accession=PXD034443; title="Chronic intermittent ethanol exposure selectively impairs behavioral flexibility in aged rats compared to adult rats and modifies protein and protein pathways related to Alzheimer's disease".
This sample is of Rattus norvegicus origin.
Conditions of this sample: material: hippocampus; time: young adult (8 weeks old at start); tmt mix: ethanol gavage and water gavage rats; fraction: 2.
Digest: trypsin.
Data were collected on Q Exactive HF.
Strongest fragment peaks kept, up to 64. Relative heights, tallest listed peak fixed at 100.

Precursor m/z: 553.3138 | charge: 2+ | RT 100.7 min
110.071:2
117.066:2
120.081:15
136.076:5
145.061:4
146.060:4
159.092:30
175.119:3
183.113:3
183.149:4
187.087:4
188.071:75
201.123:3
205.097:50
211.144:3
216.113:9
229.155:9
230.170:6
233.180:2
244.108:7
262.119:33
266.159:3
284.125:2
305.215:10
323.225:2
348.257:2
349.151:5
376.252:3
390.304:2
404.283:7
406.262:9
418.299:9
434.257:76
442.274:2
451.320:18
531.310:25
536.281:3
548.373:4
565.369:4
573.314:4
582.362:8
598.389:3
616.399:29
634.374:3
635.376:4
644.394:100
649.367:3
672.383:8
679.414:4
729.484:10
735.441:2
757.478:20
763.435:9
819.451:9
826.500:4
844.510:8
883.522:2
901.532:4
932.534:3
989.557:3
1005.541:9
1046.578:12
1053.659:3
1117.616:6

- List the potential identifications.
  (tmtpro)-EPLISGW
Estimated confidence: 99%

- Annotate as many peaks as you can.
  117.066  int SG-CO
145.061  int SG
159.092  immonium W
183.113  int IS-H2O
183.149  int PL-CO
187.087  y1-H2O
201.123  int IS
205.097  y1
211.144  int PL
244.108  y2-H2O
262.119  y2
305.215  cleaved tag
349.151  y3
406.262  a1
434.257  b1
531.310  b2
616.399  a3
644.394  b3
729.484  a4
757.478  b4
826.500  b5-H2O
844.510  b5
883.522  b6-H2O
901.532  b6